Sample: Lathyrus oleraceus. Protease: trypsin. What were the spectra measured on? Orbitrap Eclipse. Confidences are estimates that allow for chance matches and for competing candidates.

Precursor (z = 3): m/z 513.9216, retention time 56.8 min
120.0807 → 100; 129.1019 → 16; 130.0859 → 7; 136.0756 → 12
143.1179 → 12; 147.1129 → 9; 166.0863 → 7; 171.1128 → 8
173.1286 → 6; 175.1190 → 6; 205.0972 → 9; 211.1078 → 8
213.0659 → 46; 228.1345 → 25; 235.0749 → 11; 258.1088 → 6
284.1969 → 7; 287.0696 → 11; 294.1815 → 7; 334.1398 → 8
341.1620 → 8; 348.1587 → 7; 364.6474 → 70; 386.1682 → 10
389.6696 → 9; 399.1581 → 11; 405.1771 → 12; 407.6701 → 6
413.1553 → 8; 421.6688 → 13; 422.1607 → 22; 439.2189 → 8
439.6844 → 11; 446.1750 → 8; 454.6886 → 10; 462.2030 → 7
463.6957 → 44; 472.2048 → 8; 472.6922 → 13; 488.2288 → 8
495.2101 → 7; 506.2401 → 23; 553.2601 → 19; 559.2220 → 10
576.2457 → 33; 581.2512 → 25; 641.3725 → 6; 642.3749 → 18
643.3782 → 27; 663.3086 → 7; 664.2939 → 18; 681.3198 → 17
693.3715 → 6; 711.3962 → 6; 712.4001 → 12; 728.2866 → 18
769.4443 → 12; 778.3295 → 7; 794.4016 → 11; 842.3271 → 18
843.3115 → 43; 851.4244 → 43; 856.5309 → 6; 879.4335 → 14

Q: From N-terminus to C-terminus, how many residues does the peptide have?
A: A total of 13 residues.

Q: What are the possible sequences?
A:
1. SM[+15.9949]LNNLGLQNYEK 99%

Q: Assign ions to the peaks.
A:
  147.1129 y1
  439.2189 y3
  553.2601 y4
  681.3198 y5
  341.1620 y5²⁺
  794.4016 y6
  851.4244 y7
  235.0749 b2
  348.1587 b3
  462.2030 b4
  576.2457 b5
  129.1019 y1-H2O
  130.0859 y1-NH3
  211.1078 y3-H2O²⁺
  663.3086 y5-H2O
  664.2939 y5-NH3
  559.2220 b5-NH3
  284.1969 int LGL
  136.0756 immonium Y

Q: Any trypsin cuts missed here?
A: Missed cleavages: none.